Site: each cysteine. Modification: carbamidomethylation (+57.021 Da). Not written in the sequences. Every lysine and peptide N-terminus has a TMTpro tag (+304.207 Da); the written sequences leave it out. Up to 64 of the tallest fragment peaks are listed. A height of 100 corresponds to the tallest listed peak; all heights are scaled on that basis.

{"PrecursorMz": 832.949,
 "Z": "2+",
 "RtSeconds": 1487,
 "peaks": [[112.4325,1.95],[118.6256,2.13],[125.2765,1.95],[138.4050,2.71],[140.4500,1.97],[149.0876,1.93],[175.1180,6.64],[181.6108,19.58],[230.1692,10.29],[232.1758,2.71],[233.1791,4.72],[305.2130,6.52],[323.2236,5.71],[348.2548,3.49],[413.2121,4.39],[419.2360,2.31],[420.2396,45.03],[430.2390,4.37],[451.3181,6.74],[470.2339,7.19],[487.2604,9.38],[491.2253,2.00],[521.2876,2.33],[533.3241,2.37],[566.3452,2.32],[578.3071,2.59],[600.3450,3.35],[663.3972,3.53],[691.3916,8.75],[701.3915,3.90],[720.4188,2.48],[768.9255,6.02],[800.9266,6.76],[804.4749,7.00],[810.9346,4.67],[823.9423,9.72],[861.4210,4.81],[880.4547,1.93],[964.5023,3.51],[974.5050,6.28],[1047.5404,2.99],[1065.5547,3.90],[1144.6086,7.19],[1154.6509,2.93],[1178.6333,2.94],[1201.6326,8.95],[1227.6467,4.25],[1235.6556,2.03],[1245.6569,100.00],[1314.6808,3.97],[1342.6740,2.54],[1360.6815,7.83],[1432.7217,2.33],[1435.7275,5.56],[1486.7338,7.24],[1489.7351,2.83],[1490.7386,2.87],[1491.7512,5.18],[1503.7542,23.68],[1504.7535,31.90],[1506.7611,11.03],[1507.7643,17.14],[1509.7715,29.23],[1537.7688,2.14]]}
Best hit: N(+0.98)TGIICTIGPASR
Conf.: secure
Calculated mass: 1663.8888 Da | Explained intensity: 50% | Bonds covered: 10 of 12 | Source protein: Pyruvate kinase PKM (PKM, P14618) | Position in protein: 44-56 | Organism: Homo sapiens | Precursor neutral mass: 1663.883 Da | Order not shown by the fragments: P10-S12
Marked peaks:
  175.1180 y1
  430.2390 y4
  487.2604 y5
  600.3450 y6
  701.3915 y7
  861.4210 y8
  974.5050 y9
  1144.6086 y11
  1245.6569 y12
  420.2396 b1
  521.2876 b2
  578.3071 b3
  691.3916 b4
  804.4749 b5
  964.5023 b6
  1065.5547 b7
  1178.6333 b8
  1235.6556 b9
  413.2121 y4-NH3
  470.2339 y5-NH3
  1227.6467 y12-H2O
  1047.5404 b7-H2O
  663.3972 a4
  823.9423 p-H2O(2+)
  305.2130 tag ion

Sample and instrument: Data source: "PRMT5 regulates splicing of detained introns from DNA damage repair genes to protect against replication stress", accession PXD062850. Material from Homo sapiens was analysed. Urea lysis, reduction and alkylation, chloroform-methanol precipitation, LysC/trypsin digestion, TMT labelling, basic pH reversed-phase fractionation (96 concatenated to 24, 12 analysed), LC-MS/MS on Orbitrap Eclipse. Sample details: material: Merkel cell carcinoma cells. Protein cleavage by trypsin. Which instrument and fragmentation? Orbitrap Eclipse and HCD.